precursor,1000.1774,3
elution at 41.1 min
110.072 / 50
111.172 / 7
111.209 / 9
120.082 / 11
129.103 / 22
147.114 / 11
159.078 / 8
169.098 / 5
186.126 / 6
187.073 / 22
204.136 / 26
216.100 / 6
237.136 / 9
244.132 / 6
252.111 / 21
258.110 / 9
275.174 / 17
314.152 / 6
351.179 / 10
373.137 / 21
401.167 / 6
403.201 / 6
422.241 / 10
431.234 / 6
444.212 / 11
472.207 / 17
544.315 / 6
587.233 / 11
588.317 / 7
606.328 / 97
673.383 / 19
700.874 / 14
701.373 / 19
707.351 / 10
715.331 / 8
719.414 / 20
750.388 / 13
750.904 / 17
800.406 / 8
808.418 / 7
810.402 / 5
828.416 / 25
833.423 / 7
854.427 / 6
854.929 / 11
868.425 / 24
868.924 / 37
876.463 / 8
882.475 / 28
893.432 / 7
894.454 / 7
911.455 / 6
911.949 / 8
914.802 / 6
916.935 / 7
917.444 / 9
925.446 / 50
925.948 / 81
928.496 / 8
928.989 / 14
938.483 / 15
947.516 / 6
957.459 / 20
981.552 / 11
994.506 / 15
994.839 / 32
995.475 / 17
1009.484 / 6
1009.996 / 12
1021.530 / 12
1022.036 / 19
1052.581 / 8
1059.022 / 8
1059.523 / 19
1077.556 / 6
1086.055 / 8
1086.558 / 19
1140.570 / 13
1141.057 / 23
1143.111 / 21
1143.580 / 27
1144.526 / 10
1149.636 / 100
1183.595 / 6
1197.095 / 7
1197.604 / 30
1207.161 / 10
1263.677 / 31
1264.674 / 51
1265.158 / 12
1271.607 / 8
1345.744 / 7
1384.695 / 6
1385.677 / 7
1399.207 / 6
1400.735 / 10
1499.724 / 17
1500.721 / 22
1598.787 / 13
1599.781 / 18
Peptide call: GEADVDKLEWGALN(+0.98)VHNPAVYLPSFAGK
Reliability: 95%
Chemical formula: C137H204N34O42
Monoisotopic mass: 2997.4872 Da
Precursor mass error: +7.7 ppm
Cleavages seen: 24 of 27
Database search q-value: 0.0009
Peak assignments:
110.072	imm(H)
120.082	imm(F)
129.103	y1-H2O
147.114	y1
159.078	a2
169.098	internal-PA
186.126	y2-H2O
187.073	b2
204.136	y2
237.136	internal-VH
244.132	internal-DK
252.111	internal-HN
258.110	b3
275.174	y3
351.179	internal-VHN
373.137	b4
401.167	internal-ADVD
403.201	internal-PSFA
422.241	y4
431.234	internal-PAVY
444.212	a5
472.207	b5
544.315	internal-PAVYL
587.233	b6
588.317	y6-H2O
606.328	y6
700.874	y13 2+
701.373	y13 2+ iso1
715.331	b7
719.414	y7
810.402	b8-H2O
828.416	b8
868.425	b16 2+
868.924	b16 2+ iso1
882.475	y8
916.935	b17-NH3 2+
917.444	b17-NH3 2+ iso1
925.446	b17 2+
925.948	b17 2+ iso1
928.496	y18 2+
957.459	b9
981.552	y9
994.506	prec-NH3 3+
994.839	prec-NH3 3+ iso1
1009.484	b19 2+
1021.530	y19 2+
1022.036	y19 2+ iso1
1052.581	y10
1059.022	b20 2+
1059.523	b20 2+ iso1
1077.556	y20-NH3 2+
1086.055	y20 2+
1086.558	y20 2+ iso1
1140.570	b21 2+
1149.636	y11
1197.095	b22 2+
1263.677	y12
1271.607	b12
1384.695	b13
1400.735	y13
1499.724	b14
1500.721	b14 iso1
1598.787	b15
1599.781	b15 iso1

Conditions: Sample conditions: material: cells; genotype: wild type; treatment: electron donor: methanol; dose: 20 mM; medium: sulfate basal medium with cobalt and vitamin B12; time: mid-exponential phase. Peptides were produced with trypsin as the protease. Fragmentation: HCD; instrument: Orbitrap Exploris 480.